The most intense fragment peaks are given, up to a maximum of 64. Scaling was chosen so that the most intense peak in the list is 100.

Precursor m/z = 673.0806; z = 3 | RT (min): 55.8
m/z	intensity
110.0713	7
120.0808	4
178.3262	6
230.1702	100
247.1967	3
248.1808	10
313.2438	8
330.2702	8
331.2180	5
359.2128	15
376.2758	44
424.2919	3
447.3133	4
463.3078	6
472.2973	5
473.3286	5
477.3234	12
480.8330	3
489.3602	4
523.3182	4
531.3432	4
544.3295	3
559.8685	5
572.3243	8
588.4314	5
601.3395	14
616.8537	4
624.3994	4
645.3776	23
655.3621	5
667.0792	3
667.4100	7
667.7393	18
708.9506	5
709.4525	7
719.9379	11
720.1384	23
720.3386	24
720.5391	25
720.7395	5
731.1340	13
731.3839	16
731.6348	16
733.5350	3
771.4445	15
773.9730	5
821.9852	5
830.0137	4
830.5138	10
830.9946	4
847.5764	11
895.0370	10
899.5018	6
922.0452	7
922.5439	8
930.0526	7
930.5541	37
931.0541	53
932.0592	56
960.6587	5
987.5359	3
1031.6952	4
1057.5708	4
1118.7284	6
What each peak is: 230.1702 is tag ion, 331.2180 is a1, 359.2128 is b1, 376.2758 is y1, 424.2919 is y3++, 472.2973 is b2, 480.8330 is y4++, 559.8685 is y6++, 601.3395 is b3, 667.0792 is prec-H2O+++, 667.4100 is prec-NH3+++, 708.9506 is y9++, 709.4525 is y9++ isotope, 733.5350 is y2, 771.4445 is b5, 830.0137 is y11++, 847.5764 is y3, 899.5018 is b6, 960.6587 is y4, 1031.6952 is y5, 1057.5708 is b8, 1118.7284 is y6
Putative peptide: (tmt)-ELEAVQSAINK(tmt)K(tmt)
Probability: 0.99
Share of listed intensity explained: 36% | Cleavages seen: 10 of 11 | Source protein: Titin (Ttn, A2ASS6) | Organism: Mus musculus

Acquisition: The analysed material came from Mus musculus. Recorded for this sample: strain: C57BL/6J; material: quadriceps muscle; extract: TiO2 phosphopeptide enrichment (acetyl-lysine flow-through); sex: male; mixed groups: young, aged, aged + Corylin, pooled reference. Cleavage enzyme: trypsin. Spectrometer: Orbitrap Fusion Lumos.